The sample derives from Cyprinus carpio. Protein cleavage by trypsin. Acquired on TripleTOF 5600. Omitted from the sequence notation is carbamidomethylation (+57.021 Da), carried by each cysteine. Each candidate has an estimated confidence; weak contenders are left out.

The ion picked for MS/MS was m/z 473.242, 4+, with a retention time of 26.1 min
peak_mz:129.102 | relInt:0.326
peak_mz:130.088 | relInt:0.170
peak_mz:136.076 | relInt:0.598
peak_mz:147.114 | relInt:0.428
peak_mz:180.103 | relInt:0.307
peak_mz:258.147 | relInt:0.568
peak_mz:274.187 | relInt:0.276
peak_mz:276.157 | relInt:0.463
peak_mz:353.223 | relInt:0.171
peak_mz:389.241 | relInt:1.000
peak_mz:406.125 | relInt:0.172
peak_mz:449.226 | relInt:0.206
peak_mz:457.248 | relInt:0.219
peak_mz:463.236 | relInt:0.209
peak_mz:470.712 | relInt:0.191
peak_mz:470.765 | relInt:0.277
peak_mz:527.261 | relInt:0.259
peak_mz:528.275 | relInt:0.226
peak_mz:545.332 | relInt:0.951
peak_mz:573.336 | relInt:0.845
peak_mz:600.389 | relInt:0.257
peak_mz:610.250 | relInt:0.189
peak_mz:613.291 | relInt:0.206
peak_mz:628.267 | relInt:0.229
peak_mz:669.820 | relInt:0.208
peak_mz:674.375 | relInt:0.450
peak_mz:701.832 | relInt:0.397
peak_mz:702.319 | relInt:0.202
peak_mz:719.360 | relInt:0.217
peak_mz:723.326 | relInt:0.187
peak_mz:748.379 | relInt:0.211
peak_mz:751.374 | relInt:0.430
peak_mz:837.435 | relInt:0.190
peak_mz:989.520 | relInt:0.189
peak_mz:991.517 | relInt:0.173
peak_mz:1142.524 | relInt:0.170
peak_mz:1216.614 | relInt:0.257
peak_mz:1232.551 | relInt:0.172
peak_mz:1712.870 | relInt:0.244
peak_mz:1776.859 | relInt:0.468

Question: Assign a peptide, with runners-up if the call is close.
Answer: IM[+15.9949]EEIRHQYEGVIEK, probability 99%

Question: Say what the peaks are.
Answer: y1 (147.114), y2 (276.157), y3 (389.241), y5 (545.332), y6 (674.375), y7 (837.435), y14 (1776.859), b7++ (463.236), b8++ (527.261), b11++ (701.832), y1-H2O (129.102), y1-NH3 (130.088), y2-H2O (258.147), y14-CH4SO (1712.870), b8-CH4SO (989.520), imm. Y (136.076)